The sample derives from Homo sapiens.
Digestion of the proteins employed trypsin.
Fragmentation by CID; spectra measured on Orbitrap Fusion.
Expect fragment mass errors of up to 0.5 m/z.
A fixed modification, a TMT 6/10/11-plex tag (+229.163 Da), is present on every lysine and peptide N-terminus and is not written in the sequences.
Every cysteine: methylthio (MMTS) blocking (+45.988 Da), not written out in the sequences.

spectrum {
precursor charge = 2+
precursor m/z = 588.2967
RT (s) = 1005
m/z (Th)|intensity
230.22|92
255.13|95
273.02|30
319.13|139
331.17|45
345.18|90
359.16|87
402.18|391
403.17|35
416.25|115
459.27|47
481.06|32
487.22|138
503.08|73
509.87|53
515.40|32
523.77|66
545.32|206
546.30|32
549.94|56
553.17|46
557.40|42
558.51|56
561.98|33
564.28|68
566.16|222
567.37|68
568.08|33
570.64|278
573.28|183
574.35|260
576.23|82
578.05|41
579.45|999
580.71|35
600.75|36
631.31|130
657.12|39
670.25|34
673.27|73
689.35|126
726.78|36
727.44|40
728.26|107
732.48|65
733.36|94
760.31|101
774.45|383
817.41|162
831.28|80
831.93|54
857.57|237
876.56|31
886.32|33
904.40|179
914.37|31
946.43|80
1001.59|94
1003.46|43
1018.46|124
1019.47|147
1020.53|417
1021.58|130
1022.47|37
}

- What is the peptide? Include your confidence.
  DAEQSGSPR, 99%

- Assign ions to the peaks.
  y3 = 359.16; y6 = 631.31; b1 = 345.18; b3 = 545.32; b4 = 673.27; b6 = 817.41; b7 = 904.40; b8 = 1001.59; y2-NH3 = 255.13; b2 or y4 = 416.25; y7 or b5 = 760.31; precursor-H2O++ = 579.45; b3 13C = 546.30

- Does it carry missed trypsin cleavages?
  Missed sites: 0.

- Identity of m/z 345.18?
  The ion b1 gives the peak at m/z 345.18; it corresponds to the first residue (D), charge 1+.

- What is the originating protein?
  Nuclear factor 1 C-type (NFIC, P08651), residues 188 to 196.